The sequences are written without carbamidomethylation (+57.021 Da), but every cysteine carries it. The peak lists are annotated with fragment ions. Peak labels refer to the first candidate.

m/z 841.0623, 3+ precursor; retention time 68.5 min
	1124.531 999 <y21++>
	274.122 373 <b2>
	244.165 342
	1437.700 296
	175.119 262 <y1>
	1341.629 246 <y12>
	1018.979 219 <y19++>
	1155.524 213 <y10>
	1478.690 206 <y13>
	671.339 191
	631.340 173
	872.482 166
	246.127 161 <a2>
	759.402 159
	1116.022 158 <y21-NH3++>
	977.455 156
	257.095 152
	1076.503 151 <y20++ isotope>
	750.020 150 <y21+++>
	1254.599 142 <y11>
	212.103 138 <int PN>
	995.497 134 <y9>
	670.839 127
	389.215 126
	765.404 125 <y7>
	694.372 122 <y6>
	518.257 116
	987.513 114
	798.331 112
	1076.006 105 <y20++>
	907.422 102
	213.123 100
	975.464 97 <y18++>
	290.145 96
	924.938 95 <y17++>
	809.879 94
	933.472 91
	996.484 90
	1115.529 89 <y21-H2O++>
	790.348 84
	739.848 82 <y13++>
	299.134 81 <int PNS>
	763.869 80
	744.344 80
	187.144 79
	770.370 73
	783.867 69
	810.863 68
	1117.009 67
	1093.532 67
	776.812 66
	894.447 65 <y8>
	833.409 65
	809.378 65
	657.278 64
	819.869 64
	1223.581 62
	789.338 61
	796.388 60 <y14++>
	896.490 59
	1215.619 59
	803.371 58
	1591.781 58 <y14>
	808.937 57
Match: LCPNSTGAEIHSVCTEAGMFAIR
Certainty: 0.99
Chemical formula: C105H169N31O35S3 | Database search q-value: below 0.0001 | Species: Nasonia vitripennis | Neutral mass: 2520.165 Da

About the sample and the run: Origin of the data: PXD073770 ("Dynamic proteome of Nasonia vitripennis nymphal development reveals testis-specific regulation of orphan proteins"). The sample was taken from Nasonia vitripennis. The protease used was trypsin. The mass spectrometer used for acquisition was Q Exactive HF.